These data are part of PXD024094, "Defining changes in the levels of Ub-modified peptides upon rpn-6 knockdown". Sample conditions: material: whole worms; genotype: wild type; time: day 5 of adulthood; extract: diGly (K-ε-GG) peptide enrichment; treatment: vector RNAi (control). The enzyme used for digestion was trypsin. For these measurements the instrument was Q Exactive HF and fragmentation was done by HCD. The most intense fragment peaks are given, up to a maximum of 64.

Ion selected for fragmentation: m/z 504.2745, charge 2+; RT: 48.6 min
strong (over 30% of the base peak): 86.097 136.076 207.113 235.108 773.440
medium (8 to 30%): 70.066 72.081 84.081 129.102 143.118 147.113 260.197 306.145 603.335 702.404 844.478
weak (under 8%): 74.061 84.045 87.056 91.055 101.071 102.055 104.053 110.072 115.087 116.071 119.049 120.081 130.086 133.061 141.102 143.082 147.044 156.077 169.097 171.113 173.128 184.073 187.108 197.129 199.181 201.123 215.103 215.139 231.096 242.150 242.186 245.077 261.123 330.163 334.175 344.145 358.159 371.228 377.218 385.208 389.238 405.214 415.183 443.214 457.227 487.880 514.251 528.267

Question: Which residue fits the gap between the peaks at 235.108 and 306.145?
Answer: gap=71.037; residue=alanine (A); residue mass=71.037

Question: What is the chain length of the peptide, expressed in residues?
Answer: Residue count: 9.

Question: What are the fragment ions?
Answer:
m/z 147.113: y1+
m/z 260.197: y2+
m/z 389.238: y3+
m/z 603.335: y5+
m/z 702.404: y6+
m/z 773.440: y7+
m/z 844.478: y8+
m/z 235.108: b2+
m/z 306.145: b3+
m/z 405.214: b4+
m/z 129.102: y1-H2O+
m/z 130.086: y1-NH3+
m/z 242.186: y2-H2O+
m/z 371.228: y3-H2O+
m/z 207.113: a2+
m/z 377.218: a4+
m/z 115.087: internal AA-CO
m/z 143.082: internal AA
m/z 143.118: internal AV-CO
m/z 171.113: internal AV
m/z 187.108: internal VD-CO
m/z 215.103: internal VD
m/z 242.150: internal AAV
m/z 245.077: internal DE
m/z 344.145: internal VDE
m/z 358.159: internal DEL
m/z 385.208: internal AVVD
m/z 443.214: internal VVDE
m/z 457.227: internal VDEL
m/z 72.081: imm V
m/z 84.045: imm E-H2O
m/z 84.081: imm K-NH3
m/z 86.097: imm L/I
m/z 102.055: imm E
m/z 136.076: imm Y

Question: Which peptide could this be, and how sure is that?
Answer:
1. YAAVVDELK | confident

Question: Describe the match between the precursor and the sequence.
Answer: The theoretical value, m/z 504.2740, yields a relative error of +0.9 ppm.

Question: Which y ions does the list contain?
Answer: y1, y2, y3, y5, y6, y7 and y8.

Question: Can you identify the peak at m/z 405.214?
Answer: You are looking at b4+ at m/z 405.214, which corresponds to the first 4 residues (YAAV), charge 1+.